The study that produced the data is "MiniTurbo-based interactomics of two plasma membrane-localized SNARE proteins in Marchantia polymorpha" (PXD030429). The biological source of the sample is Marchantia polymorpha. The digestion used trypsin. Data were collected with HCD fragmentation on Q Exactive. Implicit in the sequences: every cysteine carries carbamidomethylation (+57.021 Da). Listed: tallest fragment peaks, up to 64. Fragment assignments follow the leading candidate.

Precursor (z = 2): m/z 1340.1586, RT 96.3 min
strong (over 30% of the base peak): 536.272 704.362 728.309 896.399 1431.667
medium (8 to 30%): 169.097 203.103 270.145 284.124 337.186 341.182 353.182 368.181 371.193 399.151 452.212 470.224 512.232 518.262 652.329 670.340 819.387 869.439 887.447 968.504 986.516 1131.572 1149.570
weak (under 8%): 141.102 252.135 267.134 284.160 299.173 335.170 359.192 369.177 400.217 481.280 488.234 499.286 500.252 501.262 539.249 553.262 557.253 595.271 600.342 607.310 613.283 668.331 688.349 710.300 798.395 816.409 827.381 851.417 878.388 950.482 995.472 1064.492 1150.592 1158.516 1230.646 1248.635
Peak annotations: {"267.134": "y2", "368.181": "y3", "536.272": "y5", "607.310": "y6", "704.362": "y7", "819.387": "y8", "1431.667": "y14", "488.234": "b5", "688.349": "b7", "816.409": "b8", "887.447": "b9", "986.516": "b10", "1149.570": "b11", "1248.635": "b12", "518.262": "y5-H2O", "369.177": "b4-H2O", "470.224": "b5-H2O", "557.253": "b6-H2O", "670.340": "b7-H2O", "798.395": "b8-H2O", "869.439": "b9-H2O", "968.504": "b10-H2O", "1131.572": "b11-H2O", "1230.646": "b12-H2O", "141.102": "int. PA-CO", "169.097": "int. PA", "203.103": "int. TT", "252.135": "int. PAT-H2O", "270.145": "int. PAT", "284.124": "int. PAD", "299.173": "int. QAV", "337.186": "int. PAPA", "341.182": "int. APAT", "359.192": "int. GSIT", "371.193": "int. PATT", "399.151": "int. PADD", "400.217": "int. SIQA", "512.232": "int. PADDL", "613.283": "int. PADDLT"}
Peptide matches:
1. EGSITSIQAVYVPADDLTDPAPATTF (0.99)
Mods: none
Chemical formula: C119H183N27O43
Calculated mass: 2678.2963 Da
Mass error: +2.4 ppm
Share of listed intensity explained: 72%
Precursor neutral mass: 2678.303 Da
Cleavage: one end was not made by the enzyme
Stretches of unproven order: E1-T5, S6-I7, P13-T18, P22-A23, T25-F26